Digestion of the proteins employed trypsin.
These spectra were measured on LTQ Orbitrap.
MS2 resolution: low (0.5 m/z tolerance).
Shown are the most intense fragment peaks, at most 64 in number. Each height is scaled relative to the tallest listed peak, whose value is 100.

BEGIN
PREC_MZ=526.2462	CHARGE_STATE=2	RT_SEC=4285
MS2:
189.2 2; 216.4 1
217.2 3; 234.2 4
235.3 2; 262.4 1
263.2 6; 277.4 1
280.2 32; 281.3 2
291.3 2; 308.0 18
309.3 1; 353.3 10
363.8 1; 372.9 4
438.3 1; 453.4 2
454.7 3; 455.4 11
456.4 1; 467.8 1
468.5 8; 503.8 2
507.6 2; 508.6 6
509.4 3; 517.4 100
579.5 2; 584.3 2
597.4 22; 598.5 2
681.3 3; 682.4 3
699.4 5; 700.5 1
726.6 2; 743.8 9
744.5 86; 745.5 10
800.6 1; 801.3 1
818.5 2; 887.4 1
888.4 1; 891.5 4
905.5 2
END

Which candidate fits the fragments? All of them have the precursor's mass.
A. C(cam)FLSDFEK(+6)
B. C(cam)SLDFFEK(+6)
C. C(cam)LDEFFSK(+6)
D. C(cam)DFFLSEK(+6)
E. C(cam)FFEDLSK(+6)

E fits best. Ion matches (b and y): 5 for A, 1 for B, 1 for C, 1 for D and 11 for E.

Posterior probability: 99%
Assigned peaks: 280.2 a2; 308.0 b2; 353.3 y3; 372.9 y6++; 455.4 b3; 456.4 b3 13C; 468.5 y4; 517.4 precursor-H2O++; 597.4 y5; 598.5 y5 13C; 681.3 b5-H2O; 699.4 b5; 700.5 b5 13C; 744.5 y6; 745.5 y6 13C; 891.5 y7